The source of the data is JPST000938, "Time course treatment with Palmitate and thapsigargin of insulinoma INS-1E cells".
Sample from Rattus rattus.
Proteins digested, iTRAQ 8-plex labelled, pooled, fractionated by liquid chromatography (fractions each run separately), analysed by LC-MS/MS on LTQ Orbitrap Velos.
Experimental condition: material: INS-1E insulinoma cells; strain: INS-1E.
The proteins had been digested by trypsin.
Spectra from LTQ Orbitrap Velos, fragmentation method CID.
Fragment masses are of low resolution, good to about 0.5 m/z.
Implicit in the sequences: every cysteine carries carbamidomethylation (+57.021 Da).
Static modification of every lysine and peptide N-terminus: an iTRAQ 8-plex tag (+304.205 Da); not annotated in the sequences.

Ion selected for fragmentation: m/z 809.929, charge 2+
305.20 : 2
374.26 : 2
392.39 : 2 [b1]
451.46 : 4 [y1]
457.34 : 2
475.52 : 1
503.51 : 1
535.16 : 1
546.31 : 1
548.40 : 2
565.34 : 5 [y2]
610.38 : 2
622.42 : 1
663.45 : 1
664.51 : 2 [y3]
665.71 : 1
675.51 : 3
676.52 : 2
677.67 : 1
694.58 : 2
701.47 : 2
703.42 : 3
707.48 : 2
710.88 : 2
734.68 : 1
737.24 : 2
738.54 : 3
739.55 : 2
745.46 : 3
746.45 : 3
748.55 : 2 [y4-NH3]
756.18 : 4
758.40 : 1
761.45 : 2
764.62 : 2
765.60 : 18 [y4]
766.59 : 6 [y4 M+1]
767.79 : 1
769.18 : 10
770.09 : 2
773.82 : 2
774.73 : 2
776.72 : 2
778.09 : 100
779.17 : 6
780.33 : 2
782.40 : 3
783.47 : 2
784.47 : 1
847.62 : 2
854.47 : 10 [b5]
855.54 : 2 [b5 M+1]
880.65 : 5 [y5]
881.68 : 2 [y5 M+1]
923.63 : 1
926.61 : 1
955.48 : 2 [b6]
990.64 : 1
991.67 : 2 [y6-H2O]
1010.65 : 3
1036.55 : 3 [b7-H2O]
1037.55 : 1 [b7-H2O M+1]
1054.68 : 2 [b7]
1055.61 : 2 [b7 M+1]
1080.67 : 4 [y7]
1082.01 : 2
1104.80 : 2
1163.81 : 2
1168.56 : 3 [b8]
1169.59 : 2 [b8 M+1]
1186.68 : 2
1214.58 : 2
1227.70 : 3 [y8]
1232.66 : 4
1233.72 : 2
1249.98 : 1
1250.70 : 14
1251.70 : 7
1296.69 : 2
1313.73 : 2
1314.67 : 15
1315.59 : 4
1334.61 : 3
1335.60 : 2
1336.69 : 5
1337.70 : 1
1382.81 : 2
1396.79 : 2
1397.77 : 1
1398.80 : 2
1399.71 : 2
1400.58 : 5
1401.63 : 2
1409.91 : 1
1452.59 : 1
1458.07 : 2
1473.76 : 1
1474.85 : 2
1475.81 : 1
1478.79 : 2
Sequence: SM[Oxidation]AEDTVNK (prob. 0.99)
Modified residues: oxidation on M2
Formula: C53[13C]14H115N17[15N]2O24S
Calculated mass: 1617.8493 Da
Intensity explained: 22%
Bond coverage: 7 of 8
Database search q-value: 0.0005